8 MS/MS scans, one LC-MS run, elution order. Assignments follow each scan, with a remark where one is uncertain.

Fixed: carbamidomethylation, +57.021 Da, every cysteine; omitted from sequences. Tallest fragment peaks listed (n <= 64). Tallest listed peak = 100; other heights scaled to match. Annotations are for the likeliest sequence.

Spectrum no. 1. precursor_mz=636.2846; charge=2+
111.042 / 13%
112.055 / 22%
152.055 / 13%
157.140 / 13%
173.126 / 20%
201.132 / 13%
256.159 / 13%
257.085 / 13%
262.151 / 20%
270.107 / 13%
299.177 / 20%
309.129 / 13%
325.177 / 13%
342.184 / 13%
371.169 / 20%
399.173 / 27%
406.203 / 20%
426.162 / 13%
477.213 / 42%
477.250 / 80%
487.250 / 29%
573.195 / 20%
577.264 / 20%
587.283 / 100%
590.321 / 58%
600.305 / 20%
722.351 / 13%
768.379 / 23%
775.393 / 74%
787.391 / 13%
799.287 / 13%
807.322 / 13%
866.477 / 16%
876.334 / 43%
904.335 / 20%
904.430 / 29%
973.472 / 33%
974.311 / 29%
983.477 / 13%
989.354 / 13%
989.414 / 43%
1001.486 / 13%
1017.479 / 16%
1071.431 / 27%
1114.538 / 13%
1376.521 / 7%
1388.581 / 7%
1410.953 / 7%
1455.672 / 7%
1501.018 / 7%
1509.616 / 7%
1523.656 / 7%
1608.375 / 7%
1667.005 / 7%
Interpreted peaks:
- 262.151: y2 +SR
- 406.203: y4 +GS
- 477.250: y5 +A
- 590.321: y6 +I
- 775.393: y8 +AN
- 904.430: y9 +E
- 1071.431: y10 +S[+79.9663]
- 973.472: y10-H3PO4
- 768.379: b8-H3PO4
- 173.126: a2
- 587.283: parent-H3PO4++
Putative IDs:
#1 SIS[+79.9663]EANIAGSSR, probability 0.65
#2 S[+79.9663]ISEANIAGSSR, probability 0.30
Positional isomers that this scan does not fully resolve.

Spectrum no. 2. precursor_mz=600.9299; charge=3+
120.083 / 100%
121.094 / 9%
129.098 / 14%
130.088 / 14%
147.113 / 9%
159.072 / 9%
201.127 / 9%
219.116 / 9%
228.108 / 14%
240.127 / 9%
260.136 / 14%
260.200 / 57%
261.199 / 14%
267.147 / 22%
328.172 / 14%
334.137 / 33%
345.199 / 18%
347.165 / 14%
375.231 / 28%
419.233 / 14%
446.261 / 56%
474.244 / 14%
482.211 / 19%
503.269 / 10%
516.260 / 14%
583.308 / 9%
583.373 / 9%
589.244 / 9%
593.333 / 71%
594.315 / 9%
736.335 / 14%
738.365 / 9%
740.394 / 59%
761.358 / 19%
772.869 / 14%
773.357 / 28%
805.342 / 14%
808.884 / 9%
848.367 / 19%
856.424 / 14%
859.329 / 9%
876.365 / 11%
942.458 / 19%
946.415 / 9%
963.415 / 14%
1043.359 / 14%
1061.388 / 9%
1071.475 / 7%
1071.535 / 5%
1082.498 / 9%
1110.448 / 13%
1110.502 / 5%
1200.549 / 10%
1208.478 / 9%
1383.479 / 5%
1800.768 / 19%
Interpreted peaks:
- 147.113: y1 +K
- 260.200: y2 +L
- 375.231: y3 +D
- 446.261: y4 +A
- 593.333: y5 +F
- 740.394: y6 +F
- 942.458: y8 +SD
- 1200.549: y10 +EE
- 738.365: y12++ +FK
- 859.329: b7
- 1061.388: b9 +SD
- 1208.478: b10 +F
- 130.088: y1-NH3
- 772.869: y13-H3PO4++
- 503.269: b5-H3PO4
- 761.358: b7-H3PO4
- 848.367: b8-H3PO4
- 963.415: b9-H3PO4
- 1043.359: b9-H2O
- 482.211: b9-H3PO4++
- 1110.502: b10-H3PO4
- 219.116: int. FA
- 120.083: immonium F
Putative IDs:
#1 SAS[+79.9663]FKEESDFFADLK, probability 0.75
#2 S[+79.9663]ASFKEESDFFADLK, probability 0.25
Positional isomers that this scan does not fully resolve.

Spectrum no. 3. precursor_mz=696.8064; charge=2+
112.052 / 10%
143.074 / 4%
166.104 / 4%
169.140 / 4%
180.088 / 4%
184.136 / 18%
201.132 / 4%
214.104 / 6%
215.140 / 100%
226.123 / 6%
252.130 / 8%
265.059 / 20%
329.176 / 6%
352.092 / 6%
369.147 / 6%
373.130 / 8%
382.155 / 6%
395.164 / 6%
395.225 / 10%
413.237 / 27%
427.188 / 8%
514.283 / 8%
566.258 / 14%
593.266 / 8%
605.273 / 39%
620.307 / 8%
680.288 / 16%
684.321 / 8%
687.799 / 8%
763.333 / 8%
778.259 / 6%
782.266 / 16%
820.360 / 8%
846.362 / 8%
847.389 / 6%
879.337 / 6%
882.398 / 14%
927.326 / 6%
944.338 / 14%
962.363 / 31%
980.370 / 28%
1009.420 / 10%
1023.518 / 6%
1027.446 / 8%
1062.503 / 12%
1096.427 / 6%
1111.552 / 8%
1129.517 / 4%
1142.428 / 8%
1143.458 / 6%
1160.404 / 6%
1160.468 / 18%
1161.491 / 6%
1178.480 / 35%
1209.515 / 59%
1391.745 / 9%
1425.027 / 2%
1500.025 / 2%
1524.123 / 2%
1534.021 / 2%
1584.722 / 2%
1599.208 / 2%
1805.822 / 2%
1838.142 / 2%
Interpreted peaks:
- 215.140: y2 +PV
- 413.237: y4 +PT
- 514.283: y5 +T
- 265.059: b2 +S[+79.9663]P
- 352.092: b3 +S
- 879.337: b9
- 980.370: b10 +T
- 1178.480: b12 +PT
- 395.225: y4-H2O
- 1023.518: y11-H2O
- 566.258: b7-H3PO4
- 680.288: b8-H3PO4
- 882.398: b10-H3PO4
- 962.363: b10-H2O
- 1160.468: b12-H2O
- 687.799: parent-H2O++
Putative IDs:
#1 S[+79.9663]PSPSGANTTPTPV, probability 0.80
#2 SPS[+79.9663]PSGANTTPTPV, probability 0.20
Positional isomers that this scan does not fully resolve.

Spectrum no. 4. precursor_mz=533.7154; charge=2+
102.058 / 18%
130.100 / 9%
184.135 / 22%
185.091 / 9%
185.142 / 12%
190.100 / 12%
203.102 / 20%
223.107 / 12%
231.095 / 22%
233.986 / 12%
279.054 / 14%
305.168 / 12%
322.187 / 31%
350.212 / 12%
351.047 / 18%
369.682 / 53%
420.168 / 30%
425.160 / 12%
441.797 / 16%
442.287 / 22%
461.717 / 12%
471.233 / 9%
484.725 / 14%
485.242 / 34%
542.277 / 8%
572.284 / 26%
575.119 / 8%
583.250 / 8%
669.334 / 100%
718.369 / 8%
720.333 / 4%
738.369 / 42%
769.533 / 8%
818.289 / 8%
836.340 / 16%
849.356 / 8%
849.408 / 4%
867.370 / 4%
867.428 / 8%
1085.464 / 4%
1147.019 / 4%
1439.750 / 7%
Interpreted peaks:
- 322.187: y2 +FR
- 485.242: y3 +Y
- 572.284: y4 +S
- 669.334: y5 +P
- 836.340: y6 +S[+79.9663]
- 231.095: b2 +TE
- 738.369: y6-H3PO4
- 369.682: y6-H3PO4++
- 203.102: a2
- 484.725: parent-H3PO4++
- 185.091: int. PS
Putative IDs:
#1 TES[+79.9663]PSYFR, probability 0.99

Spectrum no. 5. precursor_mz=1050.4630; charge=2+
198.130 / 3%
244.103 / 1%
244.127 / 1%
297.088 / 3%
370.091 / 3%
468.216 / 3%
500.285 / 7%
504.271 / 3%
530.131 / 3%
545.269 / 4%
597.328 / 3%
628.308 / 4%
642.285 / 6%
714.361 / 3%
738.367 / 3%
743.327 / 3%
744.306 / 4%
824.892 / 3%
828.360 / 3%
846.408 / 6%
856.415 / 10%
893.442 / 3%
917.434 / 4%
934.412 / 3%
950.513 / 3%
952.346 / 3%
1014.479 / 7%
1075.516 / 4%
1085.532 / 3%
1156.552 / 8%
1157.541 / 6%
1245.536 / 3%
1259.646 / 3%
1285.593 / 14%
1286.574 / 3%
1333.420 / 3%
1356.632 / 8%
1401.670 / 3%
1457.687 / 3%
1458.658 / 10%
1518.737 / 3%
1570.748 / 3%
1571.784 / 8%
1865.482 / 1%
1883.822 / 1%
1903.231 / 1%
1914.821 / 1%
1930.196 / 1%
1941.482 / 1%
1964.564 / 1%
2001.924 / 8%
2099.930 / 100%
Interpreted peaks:
- 468.216: y4
- 642.285: y6 +SS
- 743.327: y7 +T
- 856.415: y8 +L
- 1014.479: y10 +SA
- 1085.532: y11 +A
- 1156.552: y12 +A
- 1285.593: y13 +E
- 1356.632: y14 +A
- 1457.687: y15 +T
- 1570.748: y16 +L
- 893.442: y18++ +TN
- 744.306: b6
- 1458.658: b14
- 545.269: b5-H3PO4
- 846.408: b8-H3PO4
- 917.434: b9-H3PO4
- 1075.516: b11-H3PO4
- 1259.646: b13-H3PO4
- 2099.930: parent
Putative IDs:
#1 S[+79.9663]FTNLTAEAASALTSSSSM[+15.9949]K, probability 0.90
#2 SFT[+79.9663]NLTAEAASALTSSSSM[+15.9949]K, probability 0.10
Positional isomers that this scan does not fully resolve.

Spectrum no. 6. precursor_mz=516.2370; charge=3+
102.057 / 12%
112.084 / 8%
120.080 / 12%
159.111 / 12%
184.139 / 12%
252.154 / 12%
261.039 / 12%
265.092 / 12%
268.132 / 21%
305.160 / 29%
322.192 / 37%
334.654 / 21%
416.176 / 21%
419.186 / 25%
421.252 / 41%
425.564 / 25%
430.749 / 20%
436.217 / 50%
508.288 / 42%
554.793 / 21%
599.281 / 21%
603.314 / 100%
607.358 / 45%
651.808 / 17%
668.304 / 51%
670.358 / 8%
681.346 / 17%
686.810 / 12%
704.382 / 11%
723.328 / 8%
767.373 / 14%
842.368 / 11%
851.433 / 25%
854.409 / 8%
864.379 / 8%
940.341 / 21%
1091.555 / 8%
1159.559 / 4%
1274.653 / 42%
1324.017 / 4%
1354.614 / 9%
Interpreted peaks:
- 322.192: y2 +FR
- 421.252: y3 +V
- 508.288: y4 +S
- 607.358: y5 +V
- 851.433: y7 +ED
- 554.793: y9++ +TR
- 603.314: y10++ +P
- 686.810: y11++ +S[+79.9663]
- 940.341: b8
- 305.160: y2-NH3
- 704.382: y6-H2O
- 1091.555: y9-NH3
- 1274.653: y11-H3PO4
- 1354.614: y11-H2O
- 681.346: y12-H3PO4++
- 842.368: b8-H3PO4
- 599.281: int. PTRED
- 120.080: immonium F
Putative IDs:
#1 SSS[+79.9663]PTREDVSVFR, probability 0.90
#2 SS[+79.9663]SPTREDVSVFR, probability 0.05
Positional isomers that this scan does not fully resolve.

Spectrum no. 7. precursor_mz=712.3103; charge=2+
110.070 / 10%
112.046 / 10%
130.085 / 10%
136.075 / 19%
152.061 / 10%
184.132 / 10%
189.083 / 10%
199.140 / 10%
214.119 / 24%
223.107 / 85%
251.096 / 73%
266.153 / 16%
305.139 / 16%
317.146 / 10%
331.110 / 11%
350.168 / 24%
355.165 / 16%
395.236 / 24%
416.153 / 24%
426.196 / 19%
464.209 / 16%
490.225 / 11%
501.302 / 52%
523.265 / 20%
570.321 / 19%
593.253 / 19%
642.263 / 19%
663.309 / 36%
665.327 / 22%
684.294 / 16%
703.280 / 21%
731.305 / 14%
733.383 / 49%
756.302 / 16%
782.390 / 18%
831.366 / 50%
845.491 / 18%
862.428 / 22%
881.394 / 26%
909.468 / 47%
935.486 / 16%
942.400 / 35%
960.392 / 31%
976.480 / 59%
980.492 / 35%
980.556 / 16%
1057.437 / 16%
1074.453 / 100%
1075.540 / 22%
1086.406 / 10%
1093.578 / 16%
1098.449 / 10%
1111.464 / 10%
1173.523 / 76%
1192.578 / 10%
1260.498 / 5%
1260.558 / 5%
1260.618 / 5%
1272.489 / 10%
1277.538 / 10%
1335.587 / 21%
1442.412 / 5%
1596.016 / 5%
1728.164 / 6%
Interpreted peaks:
- 501.302: y5
- 831.366: y7 +YS[+79.9663]
- 960.392: y8 +E
- 1074.453: y9 +N
- 1173.523: y10 +V
- 350.168: b3 +SYV
- 464.209: b4 +N
- 593.253: b5 +E
- 130.085: y1-NH3
- 570.321: y6-H3PO4
- 733.383: y7-H3PO4
- 862.428: y8-H3PO4
- 942.400: y8-H2O
- 976.480: y9-H3PO4
- 1057.437: y9-NH3
- 1075.540: y10-H3PO4
- 1260.498: b11-NH3
- 223.107: a2
- 663.309: parent-H3PO4++
- 214.119: int. VN
- 136.075: immonium Y
Putative IDs:
#1 SYVNEYS[+79.9663]PSAVK, probability 0.99

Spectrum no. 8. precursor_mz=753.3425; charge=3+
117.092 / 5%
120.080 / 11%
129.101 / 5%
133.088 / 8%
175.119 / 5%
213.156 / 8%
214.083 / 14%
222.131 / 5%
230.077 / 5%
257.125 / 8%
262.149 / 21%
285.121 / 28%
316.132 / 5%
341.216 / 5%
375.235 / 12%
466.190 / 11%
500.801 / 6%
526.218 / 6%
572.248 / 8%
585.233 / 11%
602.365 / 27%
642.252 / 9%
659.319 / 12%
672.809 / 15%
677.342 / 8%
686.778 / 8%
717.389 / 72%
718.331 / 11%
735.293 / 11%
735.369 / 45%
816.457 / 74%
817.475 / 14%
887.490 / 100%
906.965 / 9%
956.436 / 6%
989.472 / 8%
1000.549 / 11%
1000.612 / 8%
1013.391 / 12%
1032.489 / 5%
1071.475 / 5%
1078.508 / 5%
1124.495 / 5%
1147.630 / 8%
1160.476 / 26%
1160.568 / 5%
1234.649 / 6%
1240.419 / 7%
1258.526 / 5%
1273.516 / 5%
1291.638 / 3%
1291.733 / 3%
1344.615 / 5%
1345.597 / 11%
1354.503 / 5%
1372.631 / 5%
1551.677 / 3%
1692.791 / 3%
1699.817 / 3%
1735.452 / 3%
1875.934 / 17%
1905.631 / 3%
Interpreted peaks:
- 175.119: y1 +R
- 262.149: y2 +S
- 375.235: y3 +L
- 602.365: y5 +NL
- 717.389: y6 +D
- 816.457: y7 +V
- 887.490: y8 +A
- 500.801: y9++ +L
- 1147.630: y10 +F
- 1875.934: y17
- 214.083: b3-H3PO4
- 285.121: b4-H3PO4
- 1013.391: b11-H3PO4
- 1160.476: b12-H3PO4
- 1240.419: b12-H2O
- 1354.503: b13-NH3
- 1344.615: b14-H3PO4
- 230.077: int. DN
- 341.216: int. NLL
- 585.233: int. PPNM[+15.9949]E
- 642.252: int. PPNM[+15.9949]EG
- 120.080: immonium F
Putative IDs:
#1 SGS[+79.9663]APPNM[+15.9949]EGSFLAVDNLLSR, probability 0.50
#2 S[+79.9663]GSAPPNM[+15.9949]EGSFLAVDNLLSR, probability 0.35
#3 SGSAPPNM[+15.9949]EGS[+79.9663]FLAVDNLLSR, probability 0.15
Positional isomers that this scan does not fully resolve.

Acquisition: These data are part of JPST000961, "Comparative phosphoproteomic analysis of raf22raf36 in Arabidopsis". Organism(s): Arabidopsis thaliana. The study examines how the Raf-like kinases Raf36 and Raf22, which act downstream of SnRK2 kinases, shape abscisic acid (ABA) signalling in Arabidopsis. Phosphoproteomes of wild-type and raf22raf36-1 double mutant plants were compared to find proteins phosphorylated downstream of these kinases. The peptides result from digestion with trypsin. Acquisition was done on TripleTOF 5600.